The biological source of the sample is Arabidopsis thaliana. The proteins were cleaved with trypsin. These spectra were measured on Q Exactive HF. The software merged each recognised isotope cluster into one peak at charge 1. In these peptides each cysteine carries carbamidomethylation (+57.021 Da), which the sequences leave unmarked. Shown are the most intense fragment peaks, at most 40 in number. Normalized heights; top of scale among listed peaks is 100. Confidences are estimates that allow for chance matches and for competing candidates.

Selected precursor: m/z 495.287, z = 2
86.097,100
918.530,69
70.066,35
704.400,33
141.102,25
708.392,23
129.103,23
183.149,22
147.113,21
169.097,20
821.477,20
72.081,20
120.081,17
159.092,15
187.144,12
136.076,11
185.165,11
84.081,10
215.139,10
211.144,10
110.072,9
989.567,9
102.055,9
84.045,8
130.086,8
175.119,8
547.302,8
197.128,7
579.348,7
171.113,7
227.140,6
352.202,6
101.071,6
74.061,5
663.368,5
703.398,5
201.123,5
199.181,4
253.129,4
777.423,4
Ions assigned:
mz,ion
147.113,y1
579.348,y5
708.392,y6
821.477,y7
918.530,y8
169.097,b2
129.103,y1-H2O
130.086,y1-NH3
141.102,a2
989.567,prec
183.149,int. PI-CO
211.144,int. PI
70.066,imm(P)
74.061,imm(T)
84.045,imm(E-H2O)
84.081,imm(K-NH3)
86.097,imm(L/I)
102.055,imm(E)
120.081,imm(F)
What it could be:
- APIETFALK	very high, 99%
Modifications: none
Theoretical neutral mass: 988.5593 Da
Cleavages seen: 5 of 8
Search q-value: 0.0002
Precursor neutral mass: 988.559 Da
Stretches of unproven order: T5-L8